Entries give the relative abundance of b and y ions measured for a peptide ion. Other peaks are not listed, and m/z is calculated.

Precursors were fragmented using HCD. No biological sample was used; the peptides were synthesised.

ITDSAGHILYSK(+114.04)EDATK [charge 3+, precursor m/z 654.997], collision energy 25
147.113 <2> (y1)
215.139 <22> (b2)
248.160 <3> (y2)
319.198 <3> (y3)
330.166 <2> (b3)
398.203 <2> (b8^2+)
417.198 <3> (b4)
434.225 <2> (y4)
446.722 <3> (y7^2+)
528.254 <2> (y8^2+)
563.267 <4> (y5)
584.796 <1> (y9^2+)
682.315 <5> (b7)
709.867 <3> (y11^2+)
738.378 <6> (y12^2+)
773.897 <7> (y13^2+)
795.400 <6> (b8)
805.405 <3> (y6)
817.413 <21> (y14^2+)
874.926 <100> (y15^2+)
892.437 <9> (y7)
908.484 <5> (b9)
908.939 <1> (b16^2+)
925.450 <81> (y16^2+)
1055.500 <10> (y8)
1071.547 <2> (b10)
1168.584 <8> (y9)
1281.668 <3> (y10)

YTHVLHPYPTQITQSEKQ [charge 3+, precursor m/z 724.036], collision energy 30
147.076 <64> (y1)
265.118 <20> (b2)
275.171 <55> (y2)
310.156 <3> (y5^2+)
376.198 <30> (b6^2+)
402.177 <49> (b3)
404.214 <12> (y3)
424.724 <39> (b7^2+)
491.246 <32> (y4)
501.246 <43> (b4)
506.256 <57> (b8^2+)
531.775 <3> (y9^2+)
554.782 <4> (b9^2+)
580.301 <85> (y10^2+)
605.306 <12> (b10^2+)
614.330 <46> (b5)
619.305 <17> (y5)
661.833 <7> (y11^2+)
669.336 <43> (b11^2+)
710.359 <23> (y12^2+)
720.352 <71> (y6)
725.878 <19> (b12^2+)
751.389 <100> (b6)
776.401 <7> (b13^2+)
778.889 <4> (y13^2+)
833.436 <32> (y7)
835.431 <10> (y14^2+)
840.431 <6> (b14^2+)
848.441 <9> (b7)
883.947 <4> (b15^2+)
884.965 <12> (y15^2+)
948.468 <3> (b16^2+)
953.495 <17> (y16^2+)
961.495 <19> (y8)
1004.018 <3> (y17^2+)
1011.505 <41> (b8)
1012.515 <26> (b17^2+)
1062.543 <19> (y9)
1159.595 <96> (y10)
1209.605 <3> (b10)
1322.659 <4> (y11)
1337.664 <9> (b11)
1419.711 <12> (y12)
1450.748 <3> (b12)

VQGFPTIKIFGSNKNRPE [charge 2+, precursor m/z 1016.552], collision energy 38
148.060 <4> (y1)
228.134 <78> (b2)
245.113 <11> (y2)
285.156 <100> (b3)
401.214 <9> (y3)
432.224 <6> (b4)
515.257 <9> (y4)
524.762 <2> (y9^2+)
630.325 <3> (b6)
643.352 <8> (y5)
645.352 <6> (y11^2+)
743.409 <3> (b7)
757.395 <7> (y6)
800.944 <3> (y14^2+)
844.427 <8> (y7)
901.449 <37> (y8)
1048.517 <70> (y9)
1161.601 <49> (y10)
1289.696 <40> (y11)
1402.780 <9> (y12)
1503.828 <7> (y13)
1600.881 <30> (y14)
1804.970 <6> (y16)